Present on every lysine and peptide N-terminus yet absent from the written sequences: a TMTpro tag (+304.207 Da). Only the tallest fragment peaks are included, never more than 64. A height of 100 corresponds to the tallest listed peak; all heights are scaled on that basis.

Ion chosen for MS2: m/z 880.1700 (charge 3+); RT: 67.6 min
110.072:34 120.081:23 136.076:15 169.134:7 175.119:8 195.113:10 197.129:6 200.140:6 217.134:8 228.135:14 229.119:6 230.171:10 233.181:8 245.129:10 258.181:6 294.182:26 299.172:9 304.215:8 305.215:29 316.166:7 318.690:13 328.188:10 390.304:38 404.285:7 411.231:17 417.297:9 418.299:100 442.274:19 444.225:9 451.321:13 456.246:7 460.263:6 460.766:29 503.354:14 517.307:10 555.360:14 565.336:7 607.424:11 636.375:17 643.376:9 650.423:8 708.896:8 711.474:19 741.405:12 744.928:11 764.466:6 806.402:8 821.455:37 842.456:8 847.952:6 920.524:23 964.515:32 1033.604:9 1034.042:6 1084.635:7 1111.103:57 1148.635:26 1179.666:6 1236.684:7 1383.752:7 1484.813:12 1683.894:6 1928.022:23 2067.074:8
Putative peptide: LPPVPFAQTFGTNLEDRK, probability 99%
Modifications: only the fixed ones; Molecular formula: C109[13C]14H194N26[15N]4O33; Theoretical neutral mass: 2637.4776 Da; Bonds covered: 9 of 17; Taxon: Mus musculus
Ion assignments: 120.081 F immonium, 294.182 internal PPV, 304.215 y2^2+, 305.215 cleaved tag, 316.166 internal PFA, 390.304 a1, 418.299 b1, 444.225 internal PFAQ, 451.321 y1, 607.424 y2, 711.474 b4, 842.456 y12^2+, 964.515 y14^2+, 1111.103 y17^2+, 1179.666 y7, 1236.684 y8, 1383.752 y9, 1484.813 y10, 1683.894 y12, 1928.022 y14

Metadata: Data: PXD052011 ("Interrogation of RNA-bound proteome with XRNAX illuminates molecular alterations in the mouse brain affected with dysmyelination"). Organism: Mus musculus. Experimental condition: material: whole brain. Digestion: trypsin. Mass spectrometer Q Exactive HF-X, fragmentation HCD.